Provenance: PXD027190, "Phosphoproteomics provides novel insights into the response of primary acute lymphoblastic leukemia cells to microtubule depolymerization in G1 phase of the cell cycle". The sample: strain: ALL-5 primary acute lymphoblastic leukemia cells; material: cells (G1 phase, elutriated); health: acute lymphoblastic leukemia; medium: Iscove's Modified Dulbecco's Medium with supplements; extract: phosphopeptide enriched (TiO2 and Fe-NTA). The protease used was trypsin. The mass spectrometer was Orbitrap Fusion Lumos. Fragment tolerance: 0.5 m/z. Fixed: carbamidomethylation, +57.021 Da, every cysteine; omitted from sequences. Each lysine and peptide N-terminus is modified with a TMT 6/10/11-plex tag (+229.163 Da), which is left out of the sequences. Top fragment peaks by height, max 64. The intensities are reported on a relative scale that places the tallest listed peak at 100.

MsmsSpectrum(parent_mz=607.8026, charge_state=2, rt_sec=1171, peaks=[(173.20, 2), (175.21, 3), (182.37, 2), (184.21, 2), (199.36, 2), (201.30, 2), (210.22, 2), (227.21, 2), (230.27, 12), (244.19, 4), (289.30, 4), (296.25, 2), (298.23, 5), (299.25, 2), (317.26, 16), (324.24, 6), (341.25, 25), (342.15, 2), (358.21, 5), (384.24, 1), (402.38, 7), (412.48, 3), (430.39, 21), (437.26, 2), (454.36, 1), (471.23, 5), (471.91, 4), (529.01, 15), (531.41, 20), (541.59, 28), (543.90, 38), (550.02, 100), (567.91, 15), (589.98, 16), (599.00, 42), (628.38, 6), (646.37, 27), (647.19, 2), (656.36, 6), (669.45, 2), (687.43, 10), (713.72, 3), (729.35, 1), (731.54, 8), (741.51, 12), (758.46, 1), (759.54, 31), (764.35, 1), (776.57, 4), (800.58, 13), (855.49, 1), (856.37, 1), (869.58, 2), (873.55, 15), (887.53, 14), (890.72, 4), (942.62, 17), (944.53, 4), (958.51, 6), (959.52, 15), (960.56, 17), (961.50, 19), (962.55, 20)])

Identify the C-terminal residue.
Arginine (R).

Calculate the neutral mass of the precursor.
Neutral mass: 1213.591 Da; formula: (m/z − 1.00728) × 2.

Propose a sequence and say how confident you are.
SLESINS[Phospho]R
How sure: firm

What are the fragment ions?
175.21 [y1] | 244.19 [y2-98] | 289.30 [a1] | 317.26 [b1] | 324.24 [y2-18] | 342.15 [y2] | 358.21 [y3-98] | 402.38 [a2] | 412.48 [b2-18] | 430.39 [b2] | 471.23 [y4-98] | 531.41 [a3] | 599.00 [precursor-18^2] | 628.38 [b4-18] | 646.37 [b4] | 647.19 [b4 13C] | 656.36 [y5] | 687.43 [y6-98] | 731.54 [a5] | 741.51 [b5-18] | 759.54 [b5] | 800.58 [y7-98] | 855.49 [b6-18] | 873.55 [b6] | 942.62 [b7-98]

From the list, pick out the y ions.
y1, y2 and y5.

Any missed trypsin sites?
No, none.

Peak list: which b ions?
b1, b2, b4, b5 and b6.

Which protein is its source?
Large ribosomal subunit protein eL30 (RPL30, P62888), residues 10 to 17.